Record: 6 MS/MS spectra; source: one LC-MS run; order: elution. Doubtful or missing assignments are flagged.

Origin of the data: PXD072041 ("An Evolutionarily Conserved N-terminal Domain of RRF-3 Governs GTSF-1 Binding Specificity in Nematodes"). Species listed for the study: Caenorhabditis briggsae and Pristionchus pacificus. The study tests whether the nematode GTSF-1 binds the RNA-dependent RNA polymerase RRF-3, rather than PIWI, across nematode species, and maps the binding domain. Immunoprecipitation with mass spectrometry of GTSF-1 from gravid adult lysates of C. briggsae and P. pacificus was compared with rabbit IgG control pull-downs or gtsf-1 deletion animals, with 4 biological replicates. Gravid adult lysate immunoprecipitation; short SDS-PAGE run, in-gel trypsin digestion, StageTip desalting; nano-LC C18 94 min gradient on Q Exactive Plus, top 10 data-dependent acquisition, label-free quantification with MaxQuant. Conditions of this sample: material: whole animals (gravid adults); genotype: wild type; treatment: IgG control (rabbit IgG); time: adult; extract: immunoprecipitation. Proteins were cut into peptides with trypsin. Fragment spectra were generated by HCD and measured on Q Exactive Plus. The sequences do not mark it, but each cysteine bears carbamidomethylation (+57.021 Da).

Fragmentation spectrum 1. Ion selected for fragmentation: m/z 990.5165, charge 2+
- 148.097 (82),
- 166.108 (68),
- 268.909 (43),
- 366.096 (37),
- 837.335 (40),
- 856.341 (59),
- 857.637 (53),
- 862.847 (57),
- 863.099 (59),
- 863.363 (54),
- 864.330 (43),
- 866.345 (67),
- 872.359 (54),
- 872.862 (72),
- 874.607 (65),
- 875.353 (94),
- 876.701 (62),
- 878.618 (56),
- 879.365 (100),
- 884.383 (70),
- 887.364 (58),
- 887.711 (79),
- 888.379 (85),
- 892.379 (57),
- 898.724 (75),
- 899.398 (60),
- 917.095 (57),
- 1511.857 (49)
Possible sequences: no reliable match

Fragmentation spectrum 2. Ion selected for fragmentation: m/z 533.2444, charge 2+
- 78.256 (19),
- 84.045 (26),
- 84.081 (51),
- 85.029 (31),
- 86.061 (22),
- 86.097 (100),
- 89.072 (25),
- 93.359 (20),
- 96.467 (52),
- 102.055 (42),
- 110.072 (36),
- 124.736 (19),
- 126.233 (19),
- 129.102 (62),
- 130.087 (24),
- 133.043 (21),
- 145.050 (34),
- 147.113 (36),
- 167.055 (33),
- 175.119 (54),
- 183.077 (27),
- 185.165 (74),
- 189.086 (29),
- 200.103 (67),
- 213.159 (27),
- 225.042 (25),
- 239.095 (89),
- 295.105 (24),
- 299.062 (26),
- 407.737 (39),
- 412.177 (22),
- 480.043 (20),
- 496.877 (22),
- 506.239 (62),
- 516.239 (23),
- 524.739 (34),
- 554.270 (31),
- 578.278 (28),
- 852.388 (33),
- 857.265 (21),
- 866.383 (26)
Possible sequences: unassigned

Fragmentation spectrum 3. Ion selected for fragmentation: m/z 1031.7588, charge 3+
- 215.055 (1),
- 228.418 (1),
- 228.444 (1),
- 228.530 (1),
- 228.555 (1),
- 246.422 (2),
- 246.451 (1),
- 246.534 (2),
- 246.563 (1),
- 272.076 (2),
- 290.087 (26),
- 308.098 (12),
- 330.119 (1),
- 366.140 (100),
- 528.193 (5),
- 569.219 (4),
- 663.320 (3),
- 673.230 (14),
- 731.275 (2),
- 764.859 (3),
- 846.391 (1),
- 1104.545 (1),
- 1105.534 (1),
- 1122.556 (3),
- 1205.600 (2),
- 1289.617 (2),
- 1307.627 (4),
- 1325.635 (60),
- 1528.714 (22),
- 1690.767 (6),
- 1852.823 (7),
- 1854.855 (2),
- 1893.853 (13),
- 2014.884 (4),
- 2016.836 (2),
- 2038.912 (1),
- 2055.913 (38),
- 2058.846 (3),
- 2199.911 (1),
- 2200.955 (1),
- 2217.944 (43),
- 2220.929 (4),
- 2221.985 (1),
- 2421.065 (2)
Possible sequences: none found

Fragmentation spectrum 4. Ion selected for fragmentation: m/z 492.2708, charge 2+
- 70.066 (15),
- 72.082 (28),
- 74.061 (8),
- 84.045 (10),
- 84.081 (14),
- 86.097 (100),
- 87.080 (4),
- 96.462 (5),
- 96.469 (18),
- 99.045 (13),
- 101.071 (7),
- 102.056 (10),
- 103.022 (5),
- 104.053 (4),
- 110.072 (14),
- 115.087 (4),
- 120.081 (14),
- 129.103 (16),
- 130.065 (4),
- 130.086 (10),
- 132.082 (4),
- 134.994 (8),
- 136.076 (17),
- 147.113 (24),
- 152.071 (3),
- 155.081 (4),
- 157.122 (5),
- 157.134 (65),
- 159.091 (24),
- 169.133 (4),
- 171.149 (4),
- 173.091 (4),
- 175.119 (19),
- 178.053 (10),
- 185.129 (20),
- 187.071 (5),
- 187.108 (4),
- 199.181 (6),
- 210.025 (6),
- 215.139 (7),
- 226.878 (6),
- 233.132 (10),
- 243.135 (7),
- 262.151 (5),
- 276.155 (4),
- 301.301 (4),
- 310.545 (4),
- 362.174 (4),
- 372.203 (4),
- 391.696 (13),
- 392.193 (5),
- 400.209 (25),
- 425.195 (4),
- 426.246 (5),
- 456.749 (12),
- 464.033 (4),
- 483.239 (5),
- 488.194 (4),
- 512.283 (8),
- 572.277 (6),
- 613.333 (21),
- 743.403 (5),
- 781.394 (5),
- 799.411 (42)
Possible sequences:
1. ALWTHVEK (prob. 90%)
Species: Pristionchus pacificus
Matched peaks: imm L/I = 86.10; a2 = 157.13; y6 = 799.41; imm V = 72.08; y6++ = 400.21; imm W = 159.09; y1 = 147.11; y5 = 613.33; b2 = 185.13; y1-H2O = 129.10; imm K-NH3 = 84.08; imm H = 110.07; y6-NH3++ = 391.70; y7++ = 456.75; y1-NH3 = 130.09; imm E = 102.06; imm E-H2O = 84.05; imm T = 74.06; y4 = 512.28; y6-H2O = 781.39; int. WTH = 425.20; y2 = 276.16

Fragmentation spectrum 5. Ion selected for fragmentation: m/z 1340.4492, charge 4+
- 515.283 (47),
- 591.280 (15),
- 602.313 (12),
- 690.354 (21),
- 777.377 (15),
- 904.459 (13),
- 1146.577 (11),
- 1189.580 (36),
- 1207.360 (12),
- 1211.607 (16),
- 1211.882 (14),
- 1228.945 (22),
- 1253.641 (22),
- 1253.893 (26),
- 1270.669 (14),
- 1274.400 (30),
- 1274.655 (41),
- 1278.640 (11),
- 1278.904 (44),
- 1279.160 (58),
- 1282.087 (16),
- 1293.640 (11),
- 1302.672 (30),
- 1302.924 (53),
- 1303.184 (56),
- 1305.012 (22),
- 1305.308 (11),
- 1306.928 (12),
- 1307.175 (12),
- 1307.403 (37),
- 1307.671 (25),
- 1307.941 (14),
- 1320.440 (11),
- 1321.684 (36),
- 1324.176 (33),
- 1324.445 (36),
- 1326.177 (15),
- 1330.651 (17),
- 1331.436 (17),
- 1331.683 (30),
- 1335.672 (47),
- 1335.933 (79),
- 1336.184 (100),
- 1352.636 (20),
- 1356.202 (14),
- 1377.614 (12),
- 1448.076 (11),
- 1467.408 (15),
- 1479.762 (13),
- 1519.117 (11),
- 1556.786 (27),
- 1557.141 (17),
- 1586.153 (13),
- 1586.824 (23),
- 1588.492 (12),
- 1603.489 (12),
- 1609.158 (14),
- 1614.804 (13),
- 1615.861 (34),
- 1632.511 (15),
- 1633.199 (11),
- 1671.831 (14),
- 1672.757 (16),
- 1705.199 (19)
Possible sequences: not identified

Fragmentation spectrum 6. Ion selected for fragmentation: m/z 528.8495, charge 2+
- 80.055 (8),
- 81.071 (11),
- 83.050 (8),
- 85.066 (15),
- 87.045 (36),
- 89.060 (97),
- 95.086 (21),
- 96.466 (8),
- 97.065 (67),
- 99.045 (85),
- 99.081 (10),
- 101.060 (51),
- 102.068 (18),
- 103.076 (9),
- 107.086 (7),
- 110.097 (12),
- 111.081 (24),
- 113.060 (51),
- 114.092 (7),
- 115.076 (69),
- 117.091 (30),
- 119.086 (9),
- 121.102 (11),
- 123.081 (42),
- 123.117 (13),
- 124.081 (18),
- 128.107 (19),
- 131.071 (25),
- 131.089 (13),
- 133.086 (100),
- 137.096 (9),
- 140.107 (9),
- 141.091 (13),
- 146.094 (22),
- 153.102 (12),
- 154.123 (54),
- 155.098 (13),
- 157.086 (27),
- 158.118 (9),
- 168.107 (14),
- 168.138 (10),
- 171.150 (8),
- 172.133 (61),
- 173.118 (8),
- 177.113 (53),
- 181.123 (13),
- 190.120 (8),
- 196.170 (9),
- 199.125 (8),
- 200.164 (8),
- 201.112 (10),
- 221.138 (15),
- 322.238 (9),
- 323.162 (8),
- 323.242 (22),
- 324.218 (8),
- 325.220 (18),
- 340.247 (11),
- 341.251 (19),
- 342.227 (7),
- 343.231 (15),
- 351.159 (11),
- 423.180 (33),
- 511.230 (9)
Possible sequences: no reliable match